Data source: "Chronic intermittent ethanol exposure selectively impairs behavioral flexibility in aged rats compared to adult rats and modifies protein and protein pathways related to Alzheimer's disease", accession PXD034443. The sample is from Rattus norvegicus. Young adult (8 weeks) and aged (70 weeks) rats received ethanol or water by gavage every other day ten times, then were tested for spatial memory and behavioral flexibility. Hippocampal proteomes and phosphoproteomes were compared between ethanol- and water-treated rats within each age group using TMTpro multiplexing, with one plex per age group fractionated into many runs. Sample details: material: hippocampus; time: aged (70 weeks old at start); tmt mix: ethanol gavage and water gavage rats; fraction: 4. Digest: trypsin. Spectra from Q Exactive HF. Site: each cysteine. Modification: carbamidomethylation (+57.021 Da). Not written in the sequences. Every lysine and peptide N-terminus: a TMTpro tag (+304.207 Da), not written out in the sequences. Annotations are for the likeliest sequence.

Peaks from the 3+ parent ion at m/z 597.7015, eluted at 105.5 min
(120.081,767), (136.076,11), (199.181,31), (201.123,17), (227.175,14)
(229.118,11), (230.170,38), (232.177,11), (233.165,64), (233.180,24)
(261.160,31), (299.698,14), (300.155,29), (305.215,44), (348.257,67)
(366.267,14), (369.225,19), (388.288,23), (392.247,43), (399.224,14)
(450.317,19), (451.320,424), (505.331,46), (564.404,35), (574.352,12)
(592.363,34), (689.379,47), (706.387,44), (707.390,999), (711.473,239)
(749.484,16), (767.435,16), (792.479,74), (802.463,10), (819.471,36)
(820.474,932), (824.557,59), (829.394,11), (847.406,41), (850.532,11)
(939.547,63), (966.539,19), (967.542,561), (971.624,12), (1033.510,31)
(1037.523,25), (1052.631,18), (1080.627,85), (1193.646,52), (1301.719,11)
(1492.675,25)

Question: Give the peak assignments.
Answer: immonium F 120.08, internal-LL-CO 199.18, internal-LS 201.12, internal-LL 227.18, internal-DI 229.12, internal-IF-CO 233.17, internal-IF 261.16, y2(2+) 299.70, whole tag 305.22, b1 392.25, y1 451.32, b2 505.33, b3-H2O 574.35, b3 592.36, b4-H2O 689.38, b4 707.39, y3 711.47, a5 792.48, b5-H2O 802.46, b5 820.47, y4 824.56, a6 939.55, b6 967.54, y5 971.62, a7 1052.63, b7 1080.63

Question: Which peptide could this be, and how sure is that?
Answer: SLSDIFLLFK
Estimated confidence: high, 99%

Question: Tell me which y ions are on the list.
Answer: y1, y2, y3, y4 and y5.